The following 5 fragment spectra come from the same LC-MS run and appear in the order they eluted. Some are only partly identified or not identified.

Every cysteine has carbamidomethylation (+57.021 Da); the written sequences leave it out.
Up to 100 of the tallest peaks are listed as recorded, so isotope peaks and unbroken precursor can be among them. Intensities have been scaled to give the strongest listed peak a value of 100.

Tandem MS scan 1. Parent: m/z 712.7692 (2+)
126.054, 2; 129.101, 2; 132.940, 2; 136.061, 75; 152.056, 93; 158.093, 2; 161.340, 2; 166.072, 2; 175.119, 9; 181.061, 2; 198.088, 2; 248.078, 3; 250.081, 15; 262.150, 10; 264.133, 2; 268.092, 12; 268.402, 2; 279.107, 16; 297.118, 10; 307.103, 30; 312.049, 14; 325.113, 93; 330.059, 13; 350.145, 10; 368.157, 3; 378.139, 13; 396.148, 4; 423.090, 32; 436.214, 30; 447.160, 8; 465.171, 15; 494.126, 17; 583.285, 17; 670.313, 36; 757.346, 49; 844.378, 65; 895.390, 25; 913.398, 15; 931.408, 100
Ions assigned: y1 at 175.119 | y2 at 262.150 | y4 at 436.214 | y5 at 583.285 | y6 at 670.313 | y7 at 757.346 | y8 at 844.378 | y9 at 931.408 | b4 at 423.090 | b5 at 494.126 | y1-NH3 at 158.093 | y9-H2O at 913.398 | b2-H3PO4 at 181.061 | b3-H3PO4 at 268.092 | b4-H3PO4 at 325.113 | b5-H3PO4 at 396.148
Leading candidate: (pyro)-QS(ph)SGASSSSFSSSR
Match confidence: 55%
Close rivals: (pyro)-QSS(ph)GASSSSFSSSR [40%]
Source protein: ATP-dependent RNA helicase DDX3X (DDX3X, O00571)

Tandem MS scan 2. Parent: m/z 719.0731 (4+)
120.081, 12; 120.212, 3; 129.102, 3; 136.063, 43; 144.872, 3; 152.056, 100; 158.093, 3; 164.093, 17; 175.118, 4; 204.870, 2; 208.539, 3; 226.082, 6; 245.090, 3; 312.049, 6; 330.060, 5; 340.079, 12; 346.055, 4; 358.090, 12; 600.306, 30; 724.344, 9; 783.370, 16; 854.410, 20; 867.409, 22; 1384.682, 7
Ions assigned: y1 at 175.118 | y6 at 783.370 | y7 at 854.410 | y12(2+) at 724.344 | y15(2+) at 867.409 | b6 at 600.306 | y1-NH3 at 158.093 | immonium F at 120.081
Leading candidate: RAPSTSPS(ph)FEGTQETYTVAHEENVR
Match confidence: 70%
Close rivals: RAPSTS(ph)PSFEGTQETYTVAHEENVR [10%]

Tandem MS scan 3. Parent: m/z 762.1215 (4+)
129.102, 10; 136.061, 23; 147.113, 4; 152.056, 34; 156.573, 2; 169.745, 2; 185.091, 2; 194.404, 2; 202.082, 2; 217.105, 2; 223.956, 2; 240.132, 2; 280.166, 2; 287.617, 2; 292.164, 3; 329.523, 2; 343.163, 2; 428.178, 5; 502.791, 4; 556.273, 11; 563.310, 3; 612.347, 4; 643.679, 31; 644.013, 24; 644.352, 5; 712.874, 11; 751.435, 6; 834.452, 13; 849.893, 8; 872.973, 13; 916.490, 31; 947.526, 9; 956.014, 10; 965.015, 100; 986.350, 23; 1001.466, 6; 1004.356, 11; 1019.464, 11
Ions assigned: y1 at 147.113 | y14(2+) at 751.435 | y16(3+) at 563.310 | y17(2+) at 872.973 | y18(2+) at 916.490 | y19(2+) at 965.015 | y19(3+) at 643.679 | b2 at 292.164 | b8 at 1004.356 | y1-H2O at 129.102 | y19-H2O(2+) at 956.014 | b8-H2O at 986.350 | b9-H3PO4 at 1019.464 | int(PS) at 185.091 | int(SGG) at 202.082 | int(PSGGE) at 428.178 | int(PSKNE) at 556.273 | y19(3+)+i at 644.013 | y19(3+)+2i at 644.352
Leading candidate: KYS(ph)EVDDSLPSGGEKPSKNETGLLSSIK
Match confidence: 75%
Close rivals: KYSEVDDS(ph)LPSGGEKPSKNETGLLSSIK [10%]
Source protein: CTD small phosphatase-like protein 2 (CTDSPL2, Q05D32)

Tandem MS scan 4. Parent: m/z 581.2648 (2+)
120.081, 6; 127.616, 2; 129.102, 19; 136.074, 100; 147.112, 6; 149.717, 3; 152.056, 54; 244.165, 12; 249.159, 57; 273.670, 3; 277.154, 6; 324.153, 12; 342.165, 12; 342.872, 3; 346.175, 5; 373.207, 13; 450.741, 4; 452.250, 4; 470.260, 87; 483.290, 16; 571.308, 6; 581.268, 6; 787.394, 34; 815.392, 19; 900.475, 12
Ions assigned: y1 at 147.112 | y3 at 373.207 | y4 at 470.260 | y5 at 571.308 | b2 at 277.154 | y1-H2O at 129.102 | y4-H2O at 452.250 | y7-H3PO4 at 787.394 | y8-H3PO4 at 900.475 | y8-H3PO4(2+) at 450.741 | b3-H3PO4 at 346.175 | a2 at 249.159 | int(PPE) at 324.153 | immonium F at 120.081 | immonium Y at 136.074
Leading candidate: YLS(ph)FTPPEK
Match confidence: 99%
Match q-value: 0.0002; Source protein: Serine/threonine-protein kinase PAK 2 (PAK2, Q13177); Order taken from the database: Y1-L2, S3-F4, P7-E8

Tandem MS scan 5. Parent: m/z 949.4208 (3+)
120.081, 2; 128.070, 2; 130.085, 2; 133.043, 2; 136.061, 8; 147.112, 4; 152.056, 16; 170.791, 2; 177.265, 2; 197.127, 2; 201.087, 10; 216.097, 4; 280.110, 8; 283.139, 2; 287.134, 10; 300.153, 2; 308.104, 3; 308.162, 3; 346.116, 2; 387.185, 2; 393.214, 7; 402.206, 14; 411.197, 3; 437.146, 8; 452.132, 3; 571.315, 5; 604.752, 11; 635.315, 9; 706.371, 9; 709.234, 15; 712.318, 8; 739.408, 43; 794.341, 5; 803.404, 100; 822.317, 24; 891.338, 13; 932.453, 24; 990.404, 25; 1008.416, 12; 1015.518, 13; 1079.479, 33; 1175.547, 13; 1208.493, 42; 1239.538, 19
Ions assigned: y1 at 147.112 | y3 at 393.214 | y5 at 635.315 | y7 at 803.404 | y7(2+) at 402.206 | y8 at 932.453 | y10 at 1239.538 | b3 at 452.132 | b5 at 709.234 | b6 at 822.317 | b8 at 1008.416 | b10 at 1208.493 | b10(2+) at 604.752 | y1-NH3 at 130.085 | y5-CH4SO at 571.315 | y7-CH4SO at 739.408 | y9-CH4SO at 1015.518 | y10-CH4SO at 1175.547 | b5-H2O(2+) at 346.116 | b7-H2O at 891.338 | b8-H2O at 990.404 | int(AE) at 201.087 | int(TN) at 216.097 | int(CF-CO) at 280.110 | int(PAN) at 283.139 | int(TNA) at 287.134 | int(VAE) at 300.153 | int(CF) at 308.104 | int(SVAE) at 387.185 | int(PANQ) at 411.197 | int(CFE) at 437.146 | immonium F at 120.081 | immonium C(cam) at 133.043
Leading candidate: AY(ph)HEQLSVAEITNACFEPANQM(ox)VK
Match confidence: 90%
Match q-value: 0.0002; Order taken from the database: A1-H3, E4-Q5, S7-V8, A9-E10, I11-A14, C15-F16, P18-A19, N20-Q21, M22-V23

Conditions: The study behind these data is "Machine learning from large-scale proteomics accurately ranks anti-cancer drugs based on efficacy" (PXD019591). The sample is from Homo sapiens. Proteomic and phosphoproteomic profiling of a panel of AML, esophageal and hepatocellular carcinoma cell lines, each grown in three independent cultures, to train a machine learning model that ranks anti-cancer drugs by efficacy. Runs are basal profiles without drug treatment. Sample conditions: material: cancer cell line. Protein cleavage by trypsin. The mass spectrometer was Q Exactive Plus.